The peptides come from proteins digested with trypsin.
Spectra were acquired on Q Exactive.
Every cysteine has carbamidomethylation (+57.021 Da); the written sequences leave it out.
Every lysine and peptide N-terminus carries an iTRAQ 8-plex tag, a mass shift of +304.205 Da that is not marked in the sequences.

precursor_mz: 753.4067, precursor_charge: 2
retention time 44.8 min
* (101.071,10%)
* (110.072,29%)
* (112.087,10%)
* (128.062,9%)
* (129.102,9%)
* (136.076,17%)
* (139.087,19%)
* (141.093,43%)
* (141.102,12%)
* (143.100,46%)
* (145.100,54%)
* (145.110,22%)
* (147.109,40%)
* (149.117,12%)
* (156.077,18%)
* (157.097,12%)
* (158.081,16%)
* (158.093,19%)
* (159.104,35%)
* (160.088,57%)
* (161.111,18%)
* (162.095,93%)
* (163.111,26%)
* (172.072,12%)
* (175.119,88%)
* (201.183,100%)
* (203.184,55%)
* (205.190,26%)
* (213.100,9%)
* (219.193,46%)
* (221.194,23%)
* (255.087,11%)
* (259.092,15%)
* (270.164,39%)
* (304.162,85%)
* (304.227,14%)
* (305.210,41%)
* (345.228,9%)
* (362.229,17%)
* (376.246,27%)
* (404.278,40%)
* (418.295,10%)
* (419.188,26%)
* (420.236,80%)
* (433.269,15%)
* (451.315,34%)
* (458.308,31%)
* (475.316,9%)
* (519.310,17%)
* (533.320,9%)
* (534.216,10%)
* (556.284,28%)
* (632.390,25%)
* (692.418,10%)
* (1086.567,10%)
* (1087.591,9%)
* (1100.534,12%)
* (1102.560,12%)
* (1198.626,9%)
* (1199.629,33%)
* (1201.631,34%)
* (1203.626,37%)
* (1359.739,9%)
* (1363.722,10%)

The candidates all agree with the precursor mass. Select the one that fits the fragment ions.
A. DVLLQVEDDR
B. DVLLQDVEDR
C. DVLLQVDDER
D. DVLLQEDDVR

DVLLQVDDER, choice C. In terms of matched b and y ions, the counts are 6 for A, 6 for B, 8 for C and 5 for D.

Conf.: 0.99
Peak annotations:
mz,ion
101.07,immonium Q
112.09,immonium R-NH3
158.09,y1-NH3
175.12,y1
304.16,y2
419.19,y3
420.24,b1
519.31,b2
534.22,y4
632.39,b3
1086.57,y9